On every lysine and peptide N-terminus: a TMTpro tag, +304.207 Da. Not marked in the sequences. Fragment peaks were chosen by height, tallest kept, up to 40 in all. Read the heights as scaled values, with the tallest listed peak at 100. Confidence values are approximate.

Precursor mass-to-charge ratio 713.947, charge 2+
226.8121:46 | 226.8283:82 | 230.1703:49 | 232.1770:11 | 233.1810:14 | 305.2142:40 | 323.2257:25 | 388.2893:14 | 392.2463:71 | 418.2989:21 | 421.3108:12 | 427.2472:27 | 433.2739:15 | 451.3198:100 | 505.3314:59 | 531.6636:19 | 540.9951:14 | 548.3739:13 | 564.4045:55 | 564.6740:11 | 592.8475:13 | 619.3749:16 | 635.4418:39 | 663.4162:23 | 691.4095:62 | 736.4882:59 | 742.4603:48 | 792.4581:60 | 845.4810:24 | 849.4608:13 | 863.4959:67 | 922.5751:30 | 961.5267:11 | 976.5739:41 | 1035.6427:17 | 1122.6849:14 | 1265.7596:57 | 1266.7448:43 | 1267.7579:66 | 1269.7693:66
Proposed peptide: SLWTALK
Posterior probability: 99%
Mods: only the fixed ones; Chemical formula: C55[13C]14H113N11[15N]4O16; Calculated mass: 1425.8841 Da; Matched intensity: 51%; Backbone bonds with an ion: 6 of 6; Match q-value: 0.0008; From protein: Motility protein A (motA, Q6MIX4); Neutral mass: 1425.879 Da; Residues the ladder does not order: none
Fragment annotation: 305.21: tag ion, 392.25: b1, 451.32: y1, 505.33: b2, 564.40: y2, 635.44: y3, 663.42: a3, 691.41: b3, 736.49: y4, 792.46: b4, 845.48: b5-H2O, 863.50: b5, 922.58: y5, 976.57: b6, 1035.64: y6

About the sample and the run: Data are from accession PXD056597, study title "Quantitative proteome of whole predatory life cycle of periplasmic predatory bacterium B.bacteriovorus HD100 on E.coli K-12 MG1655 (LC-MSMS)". organism=Bdellovibrio bacteriovorus HD100. The sample: strain: HD100 and K-12 MG1655; material: cell pellet; genotype: wild type; medium: Ca/HEPES buffer. Enzymatic digestion was performed using trypsin. The data come from Orbitrap Fusion Lumos.